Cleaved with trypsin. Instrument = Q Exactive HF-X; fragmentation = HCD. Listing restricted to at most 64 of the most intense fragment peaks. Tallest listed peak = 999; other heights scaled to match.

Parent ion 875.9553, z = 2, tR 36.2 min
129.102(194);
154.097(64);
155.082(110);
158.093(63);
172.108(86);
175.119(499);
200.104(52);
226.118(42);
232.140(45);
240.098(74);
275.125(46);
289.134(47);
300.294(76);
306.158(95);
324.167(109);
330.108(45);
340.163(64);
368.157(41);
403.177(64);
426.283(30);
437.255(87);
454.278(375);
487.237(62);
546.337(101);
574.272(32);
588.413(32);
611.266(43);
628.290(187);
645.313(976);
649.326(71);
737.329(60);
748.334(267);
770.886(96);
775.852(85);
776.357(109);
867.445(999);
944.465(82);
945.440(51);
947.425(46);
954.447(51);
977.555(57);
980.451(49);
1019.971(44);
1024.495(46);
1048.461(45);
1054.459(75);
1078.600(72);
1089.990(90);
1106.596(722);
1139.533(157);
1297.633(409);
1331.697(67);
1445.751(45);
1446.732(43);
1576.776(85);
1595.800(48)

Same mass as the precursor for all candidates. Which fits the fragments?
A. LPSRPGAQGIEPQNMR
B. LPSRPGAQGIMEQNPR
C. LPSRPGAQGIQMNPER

A.

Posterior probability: 99%
Peaks accounted for: [(175.119, "y1"), (306.158, "y2"), (645.313, "y5"), (944.465, "y8"), (1297.633, "y12"), (649.326, "y12++"), (770.886, "y14++"), (454.278, "b4"), (977.555, "b10"), (1106.596, "b11"), (1331.697, "b13"), (1445.751, "b14"), (1576.776, "b15"), (158.093, "y1-NH3"), (289.134, "y2-NH3"), (403.177, "y3-NH3"), (628.290, "y5-NH3"), (437.255, "b4-NH3"), (426.283, "a4"), (1078.600, "a11"), (867.445, "parent-NH3++"), (155.082, "internal-PG"), (172.108, "internal-AQ-CO"), (200.104, "internal-AQ"), (226.118, "internal-PQ"), (340.163, "internal-PQN")]